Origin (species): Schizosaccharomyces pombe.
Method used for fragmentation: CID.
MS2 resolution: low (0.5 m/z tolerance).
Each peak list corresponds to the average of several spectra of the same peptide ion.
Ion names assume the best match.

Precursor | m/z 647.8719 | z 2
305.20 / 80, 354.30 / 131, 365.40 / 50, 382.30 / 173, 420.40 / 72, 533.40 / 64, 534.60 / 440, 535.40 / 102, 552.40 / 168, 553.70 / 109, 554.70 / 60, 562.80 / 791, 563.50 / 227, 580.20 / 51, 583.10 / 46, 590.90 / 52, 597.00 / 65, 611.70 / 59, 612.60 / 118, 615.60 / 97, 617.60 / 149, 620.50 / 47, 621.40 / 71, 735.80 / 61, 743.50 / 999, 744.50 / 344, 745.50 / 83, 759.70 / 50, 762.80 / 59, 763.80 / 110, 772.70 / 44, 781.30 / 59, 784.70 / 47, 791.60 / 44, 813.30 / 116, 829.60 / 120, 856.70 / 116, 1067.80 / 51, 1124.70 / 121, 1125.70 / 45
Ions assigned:
m/z 305.20: y3 +GTK
m/z 533.40: y5 +ID
m/z 743.50: y7 +PI
m/z 856.70: y8 +I
m/z 1067.80: y10 +PN
m/z 534.60: y10^2
m/z 1124.70: y11 +G
m/z 562.80: y11^2
m/z 612.60: y12^2 +V
m/z 552.40: b6
m/z 621.40: a7
m/z 744.50: y7 iso1
m/z 1125.70: y11 iso1
First choice: AVGPNIPIIDGTK
Est. probability: 0.99
Modified residues: none
Taxon: Schizosaccharomyces pombe
Residues the ladder does not order: P4-N5, P7-I8, I9-D10, G11-K13